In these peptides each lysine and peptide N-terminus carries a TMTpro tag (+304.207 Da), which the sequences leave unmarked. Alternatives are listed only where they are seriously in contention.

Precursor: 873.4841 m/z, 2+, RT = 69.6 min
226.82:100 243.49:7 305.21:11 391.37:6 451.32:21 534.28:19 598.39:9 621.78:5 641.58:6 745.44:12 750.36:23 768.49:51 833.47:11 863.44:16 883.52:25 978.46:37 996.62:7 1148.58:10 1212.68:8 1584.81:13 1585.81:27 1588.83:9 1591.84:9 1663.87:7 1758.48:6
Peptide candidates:
1. GGDSELN[Deamidated]GLFK (99%)
Elemental formula: C65[13C]14H126N14[15N]4O25 | Share of listed intensity explained: 52% | Backbone bonds with an ion: 6 of 10 | Protein: Chaperone protein ClpB (clpB, Q6MIV0) | Location: 113-123 | Species: Bdellovibrio bacteriovorus
Annotated peaks:
* 451.32 = y1
* 598.39 = y2
* 768.49 = y4
* 883.52 = y5
* 996.62 = y6
* 1212.68 = y8
* 534.28 = b3
* 750.36 = b5
* 863.44 = b6
* 978.46 = b7
* 1148.58 = b9
* 305.21 = intact tag

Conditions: The enzyme used for digestion was trypsin. Analysis was carried out on Orbitrap Fusion Lumos.